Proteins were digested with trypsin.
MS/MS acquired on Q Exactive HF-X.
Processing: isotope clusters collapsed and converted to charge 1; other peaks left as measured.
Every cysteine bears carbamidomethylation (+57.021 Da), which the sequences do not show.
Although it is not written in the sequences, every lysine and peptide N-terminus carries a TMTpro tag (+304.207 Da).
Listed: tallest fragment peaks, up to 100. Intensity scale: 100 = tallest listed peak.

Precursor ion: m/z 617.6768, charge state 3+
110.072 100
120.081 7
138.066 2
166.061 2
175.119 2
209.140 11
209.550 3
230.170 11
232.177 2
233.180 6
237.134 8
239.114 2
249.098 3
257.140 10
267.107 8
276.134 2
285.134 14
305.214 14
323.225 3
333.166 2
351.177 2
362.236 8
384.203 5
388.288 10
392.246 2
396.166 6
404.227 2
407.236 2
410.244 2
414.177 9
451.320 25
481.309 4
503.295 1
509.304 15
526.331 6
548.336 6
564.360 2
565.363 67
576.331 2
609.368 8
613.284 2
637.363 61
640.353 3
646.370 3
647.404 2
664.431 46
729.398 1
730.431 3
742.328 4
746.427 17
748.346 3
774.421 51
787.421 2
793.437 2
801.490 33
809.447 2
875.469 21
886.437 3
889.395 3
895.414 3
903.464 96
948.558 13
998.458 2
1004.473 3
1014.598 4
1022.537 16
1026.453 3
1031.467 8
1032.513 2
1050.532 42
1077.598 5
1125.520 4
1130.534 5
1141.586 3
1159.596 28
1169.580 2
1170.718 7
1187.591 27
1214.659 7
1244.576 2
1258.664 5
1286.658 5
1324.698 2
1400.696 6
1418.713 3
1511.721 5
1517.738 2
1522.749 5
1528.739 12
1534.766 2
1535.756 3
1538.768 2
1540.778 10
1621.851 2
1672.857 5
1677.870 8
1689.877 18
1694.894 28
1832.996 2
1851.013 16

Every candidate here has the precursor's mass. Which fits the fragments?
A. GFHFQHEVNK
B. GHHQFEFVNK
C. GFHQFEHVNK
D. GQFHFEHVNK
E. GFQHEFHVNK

Answer: E
b and y ion matches: 10 for A, 7 for B, 13 for C, 13 for D and 16 for E.

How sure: 99%
Fragment assignments: 451.320 y(1) +K, 565.363 y(2) +N, 664.431 y(3) +V, 801.490 y(4) +H, 948.558 y(5) +F, 1077.598 y(6) +E, 1214.659 y(7) +H, 362.236 b(1) +G, 509.304 b(2) +F, 637.363 b(3) +Q, 774.421 b(4) +H, 903.464 b(5) +E, 1050.532 b(6) +F, 1187.591 b(7) +H, 1286.658 b(8) +V, 1400.696 b(9) +N, 548.336 y(2)-NH3, 647.404 y(3)-NH3, 1324.698 y(8)-H2O, 886.437 b(5)-NH3, 1032.513 b(6)-H2O, 1169.580 b(7)-H2O, 481.309 a(2), 609.368 a(3), 746.427 a(4), 875.469 a(5), 1022.537 a(6), 1159.596 a(7), 1258.664 a(8), 1851.013 prec, 209.140 int(HV-CO), 237.134 int(HV), 239.114 int(HE-CO), 249.098 int(HE-H2O), 257.140 int(FH-CO), 267.107 int(HE), 276.134 int(FQ), 285.134 int(FH), 351.177 int(HVN), 384.203 int(FHV), 396.166 int(HEF-H2O), 414.177 int(HEF), 110.072 H immonium, 120.081 F immonium, 305.214 cleaved tag